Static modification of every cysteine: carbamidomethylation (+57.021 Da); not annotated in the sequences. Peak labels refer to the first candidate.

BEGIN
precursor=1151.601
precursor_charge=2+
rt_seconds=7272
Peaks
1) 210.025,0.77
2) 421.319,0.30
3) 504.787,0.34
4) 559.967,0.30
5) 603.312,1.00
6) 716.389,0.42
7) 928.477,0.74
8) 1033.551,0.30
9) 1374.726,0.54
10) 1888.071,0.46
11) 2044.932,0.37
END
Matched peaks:
603.312: y6
716.389: y7 +L
928.477: y9 +PD
1374.726: b13
Peptide call: TIAEEAAYGIKNIPDLPSNASK
Reliability: tentative
Other possibilities: none close

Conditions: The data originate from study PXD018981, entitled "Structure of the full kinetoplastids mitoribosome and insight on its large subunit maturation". The study's record names Leishmania tarentolae and Trypanosoma cruzi cruzi. The enzyme used for digestion was trypsin. The mass spectrometer was Q Exactive.